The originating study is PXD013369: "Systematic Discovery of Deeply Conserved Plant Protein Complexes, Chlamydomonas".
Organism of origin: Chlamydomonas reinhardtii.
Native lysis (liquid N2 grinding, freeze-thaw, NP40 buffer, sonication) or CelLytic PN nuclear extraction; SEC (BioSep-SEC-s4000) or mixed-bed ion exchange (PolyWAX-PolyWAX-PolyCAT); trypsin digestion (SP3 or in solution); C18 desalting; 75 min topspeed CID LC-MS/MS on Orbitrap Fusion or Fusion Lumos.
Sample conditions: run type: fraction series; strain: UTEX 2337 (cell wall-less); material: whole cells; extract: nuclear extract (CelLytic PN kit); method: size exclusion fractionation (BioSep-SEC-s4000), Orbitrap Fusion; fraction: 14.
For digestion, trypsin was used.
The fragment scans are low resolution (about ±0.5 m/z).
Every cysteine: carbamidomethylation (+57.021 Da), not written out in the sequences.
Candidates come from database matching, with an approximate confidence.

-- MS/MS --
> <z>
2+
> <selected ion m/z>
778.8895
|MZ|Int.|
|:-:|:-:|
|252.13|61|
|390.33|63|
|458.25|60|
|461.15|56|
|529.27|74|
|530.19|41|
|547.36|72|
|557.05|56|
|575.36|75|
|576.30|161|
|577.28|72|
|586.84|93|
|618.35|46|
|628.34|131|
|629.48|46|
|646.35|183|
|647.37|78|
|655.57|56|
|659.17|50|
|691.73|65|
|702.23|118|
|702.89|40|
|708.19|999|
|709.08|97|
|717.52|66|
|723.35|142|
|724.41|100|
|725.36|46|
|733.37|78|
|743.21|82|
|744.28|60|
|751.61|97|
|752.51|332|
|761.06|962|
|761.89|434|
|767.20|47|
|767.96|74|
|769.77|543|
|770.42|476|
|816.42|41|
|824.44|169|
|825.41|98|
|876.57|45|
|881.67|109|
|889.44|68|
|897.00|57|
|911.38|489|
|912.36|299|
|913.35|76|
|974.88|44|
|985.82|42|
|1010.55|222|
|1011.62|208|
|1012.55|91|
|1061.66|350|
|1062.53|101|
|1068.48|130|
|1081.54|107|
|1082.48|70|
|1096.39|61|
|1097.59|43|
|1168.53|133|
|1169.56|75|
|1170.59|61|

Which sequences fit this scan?
LGFASAVSTFDATNR (confidence 0.99)

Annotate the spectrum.
parent-H2O(2+) at 769.77, y8 at 911.38, y8 iso1 at 912.36, y9 at 1010.55, b7 at 646.35, y7 at 824.44, y5 at 576.30, y6 at 723.35, y11 at 1168.53, b7-H2O at 628.34, y10 at 1081.54, y7 iso1 at 825.41, b8 at 733.37, b7 iso1 at 647.37, y11 iso1 at 1169.56, b6-H2O at 529.27, y5 iso1 at 577.28, b6 at 547.36, y10 iso1 at 1082.48, y3 at 390.33, b11 at 1096.39, b5-H2O at 458.25, y4 at 461.15, a7 at 618.35, b7-H2O iso1 at 629.48, b9-H2O at 816.42

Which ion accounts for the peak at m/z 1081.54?
Identity of m/z 1081.54: y10 - the last 10 residues (AVSTFDATNR), charge 1+.

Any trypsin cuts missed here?
Zero.

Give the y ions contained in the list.
y3, y4, y5, y6, y7, y8, y9, y10 and y11.

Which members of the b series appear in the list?
b6, b7, b8 and b11.